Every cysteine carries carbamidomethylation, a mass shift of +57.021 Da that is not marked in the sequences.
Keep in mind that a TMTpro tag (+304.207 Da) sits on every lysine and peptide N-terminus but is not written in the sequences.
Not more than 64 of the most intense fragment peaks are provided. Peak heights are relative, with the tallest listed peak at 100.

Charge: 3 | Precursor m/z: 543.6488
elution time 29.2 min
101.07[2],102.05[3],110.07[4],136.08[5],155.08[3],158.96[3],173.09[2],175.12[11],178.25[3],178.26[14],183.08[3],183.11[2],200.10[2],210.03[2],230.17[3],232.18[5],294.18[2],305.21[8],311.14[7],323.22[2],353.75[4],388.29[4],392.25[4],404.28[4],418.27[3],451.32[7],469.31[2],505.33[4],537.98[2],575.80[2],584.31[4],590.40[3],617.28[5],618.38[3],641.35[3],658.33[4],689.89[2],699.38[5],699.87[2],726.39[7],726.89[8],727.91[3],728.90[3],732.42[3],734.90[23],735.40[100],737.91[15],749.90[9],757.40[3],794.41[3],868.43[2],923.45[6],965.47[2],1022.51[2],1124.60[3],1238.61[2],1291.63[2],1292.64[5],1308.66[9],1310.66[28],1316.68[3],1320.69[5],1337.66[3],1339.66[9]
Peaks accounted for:
y1 175.12
y3^2 353.75
y4^2 418.27
y6 1124.60
b1 392.25
b2 505.33
b4 794.41
b5 923.45
b6 1022.51
y2-17 590.40
parent-17^3 537.98
E immonium 102.05
intact tag 305.21
Best match: SLCEEVKR (prob. 0.90)
Chemical formula: C57[13C]14H123N15[15N]4O21S | Matched intensity: 14% | Protein match: Desmoplakin (Dsp, E9Q557) | Position in protein: 1416-1423 | Taxon: Mus musculus | Residues whose order the peaks leave open: C3-E4

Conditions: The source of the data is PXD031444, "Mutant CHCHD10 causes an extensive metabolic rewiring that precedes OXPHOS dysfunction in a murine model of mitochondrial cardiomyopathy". Species sampled: Mus musculus. Sample conditions: material: heart. Digested with trypsin. Instrument used: Orbitrap Fusion Lumos. Fragmentation used: HCD.